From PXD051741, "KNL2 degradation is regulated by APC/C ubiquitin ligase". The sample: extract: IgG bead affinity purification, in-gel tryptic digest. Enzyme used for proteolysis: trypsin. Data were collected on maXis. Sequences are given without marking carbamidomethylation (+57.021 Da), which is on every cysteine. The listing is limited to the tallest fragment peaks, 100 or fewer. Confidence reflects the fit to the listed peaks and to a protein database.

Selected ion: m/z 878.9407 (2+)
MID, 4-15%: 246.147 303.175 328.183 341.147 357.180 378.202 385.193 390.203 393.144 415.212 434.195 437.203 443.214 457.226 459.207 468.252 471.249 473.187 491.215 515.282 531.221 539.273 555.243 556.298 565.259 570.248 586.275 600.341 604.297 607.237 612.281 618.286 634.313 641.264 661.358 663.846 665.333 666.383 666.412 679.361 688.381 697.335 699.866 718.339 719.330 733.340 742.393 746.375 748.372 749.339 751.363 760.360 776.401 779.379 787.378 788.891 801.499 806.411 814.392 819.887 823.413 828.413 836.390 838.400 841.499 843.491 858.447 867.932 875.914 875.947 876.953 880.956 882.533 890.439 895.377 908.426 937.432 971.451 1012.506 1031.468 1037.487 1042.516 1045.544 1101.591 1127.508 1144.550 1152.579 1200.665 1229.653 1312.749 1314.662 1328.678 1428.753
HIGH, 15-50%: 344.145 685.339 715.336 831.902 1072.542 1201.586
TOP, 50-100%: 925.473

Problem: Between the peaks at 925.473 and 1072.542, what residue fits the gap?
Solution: Peak-to-peak difference 147.069; matches phenylalanine (F), residue mass 147.068.

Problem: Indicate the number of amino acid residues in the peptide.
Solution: 15 amino acid residues.

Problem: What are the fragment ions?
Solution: 618.286 is y(5), 715.336 is y(6) +P, 828.413 is y(7) +L, 925.473 is y(8) +P, 1072.542 is y(9) +F, 1201.586 is y(10) +E, 1314.662 is y(11) +L, 344.145 is b(3) +VDE, 443.214 is b(4) +V, 556.298 is b(5) +L, 685.339 is b(6) +E, 814.392 is b(7)-H2O, 390.203 is internal LEF, 457.226 is internal DEVL

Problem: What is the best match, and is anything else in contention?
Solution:
#1 VDEVLEFPLPGQEER, probability 99%

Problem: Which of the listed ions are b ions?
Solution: b3, b4, b5 and b6.

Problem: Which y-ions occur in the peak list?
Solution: y5, y6, y7, y8, y9, y10 and y11.

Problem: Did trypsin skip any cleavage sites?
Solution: No.